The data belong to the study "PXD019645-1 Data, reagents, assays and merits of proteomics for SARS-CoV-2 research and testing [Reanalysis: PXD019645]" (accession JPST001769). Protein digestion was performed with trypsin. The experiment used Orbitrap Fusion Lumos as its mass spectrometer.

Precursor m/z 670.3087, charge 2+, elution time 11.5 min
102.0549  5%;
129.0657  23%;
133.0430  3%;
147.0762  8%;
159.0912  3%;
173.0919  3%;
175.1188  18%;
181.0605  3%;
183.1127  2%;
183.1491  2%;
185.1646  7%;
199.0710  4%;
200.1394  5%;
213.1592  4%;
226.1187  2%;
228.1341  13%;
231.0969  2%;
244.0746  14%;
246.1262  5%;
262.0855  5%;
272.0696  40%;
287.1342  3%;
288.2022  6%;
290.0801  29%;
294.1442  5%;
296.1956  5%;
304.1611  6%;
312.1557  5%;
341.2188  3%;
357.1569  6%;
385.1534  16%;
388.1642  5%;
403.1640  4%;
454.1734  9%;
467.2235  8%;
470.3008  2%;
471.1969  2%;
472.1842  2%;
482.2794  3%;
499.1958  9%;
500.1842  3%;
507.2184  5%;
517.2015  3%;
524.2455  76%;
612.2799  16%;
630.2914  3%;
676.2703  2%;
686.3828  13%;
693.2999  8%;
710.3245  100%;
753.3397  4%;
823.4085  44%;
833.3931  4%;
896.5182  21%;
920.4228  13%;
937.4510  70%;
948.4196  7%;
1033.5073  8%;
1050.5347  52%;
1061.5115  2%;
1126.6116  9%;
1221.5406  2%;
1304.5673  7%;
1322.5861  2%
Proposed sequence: EC[Carbamidomethyl]LNLWGYER [almost certain]
PTMs: carbamidomethylation on C2
Formula: C59H86N16O18S
Matched intensity: 74%
Bonds covered: 8 of 9
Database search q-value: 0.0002
Residues the ladder does not order: E1-C2
Interpreted peaks: 175.1188 -> y1 +R; 304.1611 -> y2 +E; 467.2235 -> y3 +Y; 524.2455 -> y4 +G; 710.3245 -> y5 +W; 823.4085 -> y6 +L; 937.4510 -> y7 +N; 1050.5347 -> y8 +L; 290.0801 -> b2 +EC[Carbamidomethyl]; 403.1640 -> b3 +L; 517.2015 -> b4 +N; 630.2914 -> b5 +L; 287.1342 -> y2-NH3; 507.2184 -> y4-NH3; 693.2999 -> y5-NH3; 920.4228 -> y7-NH3; 1033.5073 -> y8-NH3; 272.0696 -> b2-H2O; 385.1534 -> b3-H2O; 499.1958 -> b4-H2O; 500.1842 -> b4-NH3; 612.2799 -> b5-H2O; 102.0549 -> a1; 262.0855 -> a2; 200.1394 -> int LN-CO; 228.1341 -> int LN; 341.2188 -> int LNL; 388.1642 -> int C[Carbamidomethyl]LN; 133.0430 -> imm. C(cam); 159.0912 -> imm. W